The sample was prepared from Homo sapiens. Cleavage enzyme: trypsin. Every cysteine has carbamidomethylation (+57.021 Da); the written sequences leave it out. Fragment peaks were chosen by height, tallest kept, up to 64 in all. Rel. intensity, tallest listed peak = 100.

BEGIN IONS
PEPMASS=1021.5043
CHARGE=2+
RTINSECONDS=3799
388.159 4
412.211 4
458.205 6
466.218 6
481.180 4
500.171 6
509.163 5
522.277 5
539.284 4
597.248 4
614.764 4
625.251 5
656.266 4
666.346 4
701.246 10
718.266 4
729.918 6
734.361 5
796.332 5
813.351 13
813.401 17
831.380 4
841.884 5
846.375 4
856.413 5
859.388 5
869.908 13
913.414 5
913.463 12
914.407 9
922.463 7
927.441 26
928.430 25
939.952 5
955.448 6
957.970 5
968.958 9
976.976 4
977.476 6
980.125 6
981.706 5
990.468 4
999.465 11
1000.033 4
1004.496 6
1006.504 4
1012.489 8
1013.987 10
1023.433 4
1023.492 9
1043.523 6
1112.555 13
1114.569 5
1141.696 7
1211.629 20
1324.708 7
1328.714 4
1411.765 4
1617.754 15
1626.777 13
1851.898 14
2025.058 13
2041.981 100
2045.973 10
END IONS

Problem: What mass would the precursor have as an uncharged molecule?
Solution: 2040.994 Da. Working: subtract the proton mass 1.00728 from the m/z, then multiply by 2.

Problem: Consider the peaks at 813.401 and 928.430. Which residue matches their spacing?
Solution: The distance between the peaks is 115.029, which fits the residue mass of aspartate (D), 115.027.

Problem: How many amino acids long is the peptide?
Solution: Its length is 19 residues.

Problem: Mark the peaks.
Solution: 813.401: y8+, 928.430: y9+ +D, 999.465: y10+ +A, 1112.555: y11+ +L, 1211.629: y12+ +V, 1324.708: y13+ +L, 1411.765: y14+ +S, 718.266: b6+, 831.380: b7+ +L, 1043.523: b9+ +VL, 1114.569: b10+ +A, 813.351: b15++, 869.908: b16++ +I, 1851.898: b17+ +I, 976.976: b18++ +T, 500.171: b4-NH3+, 701.246: b6-NH3+, 913.414: b8-NH3+, 1012.489: precursor-H2O++, 2041.981: precursor+, 977.476: b18++ iso1

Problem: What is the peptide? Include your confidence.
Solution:
  QDSWNSLVLADSHGDIITA	0.99

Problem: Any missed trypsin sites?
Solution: No site was missed.

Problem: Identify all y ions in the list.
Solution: y8, y9, y10, y11, y12, y13 and y14.

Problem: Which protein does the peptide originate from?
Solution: Transcription factor GATA-4 (GATA4, P43694), residues 424 to 442.

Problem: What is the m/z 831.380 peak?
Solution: The ion b7+ accounts for m/z 831.380: the first 7 residues (QDSWNSL), charge 1+.